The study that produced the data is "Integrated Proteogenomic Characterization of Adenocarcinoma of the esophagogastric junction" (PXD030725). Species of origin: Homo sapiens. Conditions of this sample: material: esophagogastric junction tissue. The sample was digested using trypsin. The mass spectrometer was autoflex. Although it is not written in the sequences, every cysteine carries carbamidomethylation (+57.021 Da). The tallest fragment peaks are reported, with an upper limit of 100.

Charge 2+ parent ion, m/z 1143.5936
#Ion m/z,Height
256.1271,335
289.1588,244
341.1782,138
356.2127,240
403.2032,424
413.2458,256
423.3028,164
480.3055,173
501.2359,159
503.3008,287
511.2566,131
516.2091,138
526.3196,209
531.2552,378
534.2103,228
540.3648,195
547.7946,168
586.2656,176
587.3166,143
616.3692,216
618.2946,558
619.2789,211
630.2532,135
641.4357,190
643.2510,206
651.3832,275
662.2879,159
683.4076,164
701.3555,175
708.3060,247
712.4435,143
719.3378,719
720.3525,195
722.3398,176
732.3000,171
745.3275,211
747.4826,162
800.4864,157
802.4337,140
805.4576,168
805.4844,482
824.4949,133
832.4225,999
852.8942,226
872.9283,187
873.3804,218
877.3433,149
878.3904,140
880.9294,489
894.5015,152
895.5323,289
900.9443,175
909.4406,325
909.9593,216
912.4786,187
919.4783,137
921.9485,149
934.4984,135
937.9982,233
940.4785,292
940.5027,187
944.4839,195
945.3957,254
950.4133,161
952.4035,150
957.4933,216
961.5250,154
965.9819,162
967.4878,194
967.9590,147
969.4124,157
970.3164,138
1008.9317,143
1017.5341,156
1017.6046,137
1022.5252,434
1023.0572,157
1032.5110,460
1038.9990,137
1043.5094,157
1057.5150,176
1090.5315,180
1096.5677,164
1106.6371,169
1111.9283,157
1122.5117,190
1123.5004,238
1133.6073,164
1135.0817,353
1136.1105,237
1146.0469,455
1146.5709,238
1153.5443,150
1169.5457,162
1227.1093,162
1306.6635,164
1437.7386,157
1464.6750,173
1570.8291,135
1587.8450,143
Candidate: ELLLGPSIACTVAELTSQNNR
How sure: secure
Also possible: none in contention
Molecular formula: C96H164N28O34S | Explained intensity: 29% | From protein: Conserved oligomeric Golgi complex subunit 3 (COG3, Q96JB2) | Position in protein: 340-360 | Observed mass: 2285.173 Da
Peaks accounted for: 832.42 is y7, 719.34 is y6, 618.29 is y5, 880.93 is y16^2, 805.48 is b8-H2O, 1032.51 is y9, 1022.53 is y19^2, 403.20 is y3, 531.26 is y4, 1135.08 is parent-NH3^2, 909.44 is y17^2, 289.16 is y2, 356.21 is b3, 526.32 is b5, 965.98 is y18^2